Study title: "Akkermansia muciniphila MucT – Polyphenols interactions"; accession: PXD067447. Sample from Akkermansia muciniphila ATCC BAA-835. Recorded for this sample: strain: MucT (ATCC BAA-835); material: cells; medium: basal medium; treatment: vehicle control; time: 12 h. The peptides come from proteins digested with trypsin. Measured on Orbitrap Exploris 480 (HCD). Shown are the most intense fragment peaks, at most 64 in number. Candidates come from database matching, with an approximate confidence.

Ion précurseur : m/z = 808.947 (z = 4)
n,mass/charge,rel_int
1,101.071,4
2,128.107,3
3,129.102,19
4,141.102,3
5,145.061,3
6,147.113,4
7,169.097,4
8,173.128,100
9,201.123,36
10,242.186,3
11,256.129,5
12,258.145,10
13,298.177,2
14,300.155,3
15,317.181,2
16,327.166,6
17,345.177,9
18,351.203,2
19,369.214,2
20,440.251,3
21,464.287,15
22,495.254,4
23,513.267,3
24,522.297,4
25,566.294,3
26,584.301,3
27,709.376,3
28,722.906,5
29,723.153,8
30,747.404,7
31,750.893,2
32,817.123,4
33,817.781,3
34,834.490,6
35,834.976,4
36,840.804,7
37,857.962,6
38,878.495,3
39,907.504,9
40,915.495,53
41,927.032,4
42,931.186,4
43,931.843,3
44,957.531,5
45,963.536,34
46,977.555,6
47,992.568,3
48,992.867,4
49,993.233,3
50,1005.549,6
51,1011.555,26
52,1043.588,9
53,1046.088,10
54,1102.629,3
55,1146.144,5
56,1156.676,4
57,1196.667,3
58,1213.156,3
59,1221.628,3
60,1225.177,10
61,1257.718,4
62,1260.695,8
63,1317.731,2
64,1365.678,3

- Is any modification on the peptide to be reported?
  No, nothing to report.

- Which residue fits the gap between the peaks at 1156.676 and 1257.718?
  The observed gap, 101.042, agrees with the residue mass of threonine (T), 101.048.

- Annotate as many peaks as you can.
  a2 at 173.128 | y9 at 915.495 | b2 at 201.123 | y29+++ at 963.536 | y31+++ at 1011.555 | y1-H2O at 129.102 | y4 at 464.287 | b3 at 258.145 | y24++ at 1225.177 | y20++ at 1046.088 | y10 at 1043.588 | b4 at 345.177 | y27+++ at 907.504 | y25++ at 1260.695 | y7 at 747.404 | y25+++ at 840.804 | y19++ at 977.555 | y16++ at 834.490 | b4-H2O at 327.166 | internal SPA at 256.129 | y22++ at 1146.144 | imm. Q at 101.071 | y1 at 147.113 | b6-H2O at 495.254 | y18++ at 927.032 | internal PA at 169.097 | y11 at 1156.676 | y28+++ at 931.186 | y10++ at 522.297 | y12 at 1257.718 | y24+++ at 817.123 | y26+++ at 878.495 | internal GS at 145.061 | y2-H2O at 242.186 | internal PA-CO at 141.102 | y23++ at 1196.667 | internal PASLA at 440.251 | y21++ at 1102.629 | b6 at 513.267 | internal PASL at 369.214 | a4 at 317.181 | internal PVT at 298.177

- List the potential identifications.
  * TVGSPASLAGTSLHTGQPVTLTLKPAPADFGIK, probability 0.99

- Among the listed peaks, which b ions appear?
  b2, b3, b4 and b6.

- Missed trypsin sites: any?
  No site was missed.

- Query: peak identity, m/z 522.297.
  m/z 522.297: y10++, the last 10 residues (KPAPADFGIK), charge 2+.

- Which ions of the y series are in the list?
  y1, y4, y7, y9, y10, y11, y12, y16, y18, y19, y20, y21, y22, y23, y24, y25, y26, y27, y28, y29 and y31.